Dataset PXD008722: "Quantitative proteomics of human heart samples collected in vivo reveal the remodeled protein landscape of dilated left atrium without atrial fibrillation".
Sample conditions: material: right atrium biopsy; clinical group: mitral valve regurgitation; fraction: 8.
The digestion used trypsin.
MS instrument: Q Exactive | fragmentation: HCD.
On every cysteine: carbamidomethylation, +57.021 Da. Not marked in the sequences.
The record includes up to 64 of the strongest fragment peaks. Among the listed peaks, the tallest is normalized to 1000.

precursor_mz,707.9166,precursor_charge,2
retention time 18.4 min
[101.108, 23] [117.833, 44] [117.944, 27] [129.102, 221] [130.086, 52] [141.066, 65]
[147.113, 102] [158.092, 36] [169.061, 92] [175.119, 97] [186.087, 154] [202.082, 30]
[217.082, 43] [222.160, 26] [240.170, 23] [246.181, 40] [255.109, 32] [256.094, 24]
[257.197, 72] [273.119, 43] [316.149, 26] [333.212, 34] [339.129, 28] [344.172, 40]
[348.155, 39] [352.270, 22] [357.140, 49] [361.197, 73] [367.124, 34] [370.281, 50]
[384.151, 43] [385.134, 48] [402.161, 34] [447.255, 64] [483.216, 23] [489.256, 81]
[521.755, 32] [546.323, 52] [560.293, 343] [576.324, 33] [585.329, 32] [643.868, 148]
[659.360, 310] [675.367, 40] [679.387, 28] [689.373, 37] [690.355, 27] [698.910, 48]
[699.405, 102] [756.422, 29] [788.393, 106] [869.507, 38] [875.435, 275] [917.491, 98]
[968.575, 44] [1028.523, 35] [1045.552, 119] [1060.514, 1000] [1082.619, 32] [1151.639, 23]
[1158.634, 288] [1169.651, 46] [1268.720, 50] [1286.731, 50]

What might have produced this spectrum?
KKLQEEIVNSVK (confidence 99%)

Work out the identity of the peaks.
101.108: a1 | 129.102: y1-H2O | 130.086: y1-NH3 | 147.113: y1 | 240.170: b2-NH3 | 246.181: y2 | 257.197: b2 | 333.212: y3 | 352.270: b3-H2O | 370.281: b3 | 447.255: y4 | 546.323: y5 | 576.324: b10-H2O^2 | 585.329: b10^2 | 643.868: y11^2 | 698.910: parent-H2O^2 | 699.405: parent-NH3^2 | 756.422: b6 | 869.507: b7 | 917.491: y8 | 968.575: b8 | 1028.523: y9-NH3 | 1045.552: y9 | 1082.619: b9 | 1151.639: b10-H2O | 1158.634: y10 | 1169.651: b10 | 1268.720: b11 | 1286.731: y11

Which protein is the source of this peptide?
Iron-sulfur clusters transporter ABCB7, mitochondrial (ABCB7, O75027), residues 734 to 745.

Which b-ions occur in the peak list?
b2, b3, b6, b7, b8, b9, b10 and b11.

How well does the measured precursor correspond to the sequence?
The error is -0.3 ppm relative to the theoretical m/z of 707.9168.